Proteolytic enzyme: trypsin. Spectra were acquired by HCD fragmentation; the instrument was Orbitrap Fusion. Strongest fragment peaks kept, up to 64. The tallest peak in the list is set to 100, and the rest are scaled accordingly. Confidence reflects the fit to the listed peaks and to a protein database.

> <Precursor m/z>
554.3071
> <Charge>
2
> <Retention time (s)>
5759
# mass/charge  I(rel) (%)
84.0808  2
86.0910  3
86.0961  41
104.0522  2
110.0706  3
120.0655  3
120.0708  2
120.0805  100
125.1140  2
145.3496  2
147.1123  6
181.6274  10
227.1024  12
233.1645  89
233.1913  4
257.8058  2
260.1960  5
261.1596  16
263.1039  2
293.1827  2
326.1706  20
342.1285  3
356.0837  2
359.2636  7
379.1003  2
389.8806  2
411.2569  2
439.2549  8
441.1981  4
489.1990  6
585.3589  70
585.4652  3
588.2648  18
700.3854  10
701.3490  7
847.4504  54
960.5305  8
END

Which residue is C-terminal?
Lysine, K.

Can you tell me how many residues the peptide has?
9 residues in total.

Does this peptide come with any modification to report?
No, nothing to report.

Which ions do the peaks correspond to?
84.08 -> imm K-NH3, 86.10 -> imm L/I, 120.08 -> imm F, 147.11 -> y1, 227.10 -> internal PE, 233.16 -> a2, 260.20 -> y2, 261.16 -> b2, 263.10 -> internal FD, 293.18 -> y5^2, 326.17 -> internal PEV, 342.13 -> internal DPE, 359.26 -> y3, 439.25 -> internal PEVI, 441.20 -> internal DPEV, 489.20 -> internal FDPE, 585.36 -> y5, 700.39 -> y6, 847.45 -> y7, 960.53 -> y8

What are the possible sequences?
{"FLFDPEVIK": "99%"}